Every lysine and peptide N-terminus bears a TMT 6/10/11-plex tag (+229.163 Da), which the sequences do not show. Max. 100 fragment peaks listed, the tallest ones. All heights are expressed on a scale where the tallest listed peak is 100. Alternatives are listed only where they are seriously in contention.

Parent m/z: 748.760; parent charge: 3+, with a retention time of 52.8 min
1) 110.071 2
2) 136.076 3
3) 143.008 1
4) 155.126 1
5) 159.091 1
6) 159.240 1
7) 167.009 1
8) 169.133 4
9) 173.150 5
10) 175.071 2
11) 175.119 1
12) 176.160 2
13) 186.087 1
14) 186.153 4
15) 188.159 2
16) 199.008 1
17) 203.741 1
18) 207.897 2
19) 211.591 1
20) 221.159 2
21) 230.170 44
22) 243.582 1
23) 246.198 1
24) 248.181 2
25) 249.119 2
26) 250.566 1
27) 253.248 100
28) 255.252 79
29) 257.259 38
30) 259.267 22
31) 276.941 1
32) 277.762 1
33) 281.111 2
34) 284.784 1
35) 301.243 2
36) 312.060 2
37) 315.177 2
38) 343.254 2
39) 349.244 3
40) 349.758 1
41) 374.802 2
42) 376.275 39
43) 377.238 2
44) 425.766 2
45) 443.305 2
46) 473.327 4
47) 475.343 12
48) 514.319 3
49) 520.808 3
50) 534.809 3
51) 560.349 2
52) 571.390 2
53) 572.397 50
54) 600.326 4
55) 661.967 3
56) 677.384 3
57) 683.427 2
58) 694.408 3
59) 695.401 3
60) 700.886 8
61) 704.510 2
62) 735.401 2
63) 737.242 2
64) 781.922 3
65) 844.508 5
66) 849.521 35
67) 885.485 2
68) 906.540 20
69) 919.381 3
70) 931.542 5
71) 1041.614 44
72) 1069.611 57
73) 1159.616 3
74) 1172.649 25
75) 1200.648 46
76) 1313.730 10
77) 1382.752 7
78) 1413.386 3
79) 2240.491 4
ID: FKDGYMISSGQPVK
P(correct): 99%
Modifications: only the fixed ones
Bond coverage: 10 of 13
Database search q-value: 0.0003
Measured neutral mass: 2243.258 Da
Identified fragments:
ion	m/z
imm Y	136.076
whole tag	230.170
a1	349.244
y1	376.275
b1	377.238
y2	475.343
y3	572.397
y4-NH3	683.427
b8²⁺	700.886
b9-H2O²⁺	735.401
y6	844.508
b3	849.521
b4	906.540
y7	931.542
a5	1041.614
b5	1069.611
a6	1172.649
b6	1200.648
b7	1313.730
b8-H2O	1382.752

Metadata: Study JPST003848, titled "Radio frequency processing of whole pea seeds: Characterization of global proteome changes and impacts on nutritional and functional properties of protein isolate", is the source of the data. Taxonomy: Lathyrus oleraceus subsp. oleraceus. The sample: material: seed protein isolate. Digestion protease: trypsin. Acquired on Q Exactive.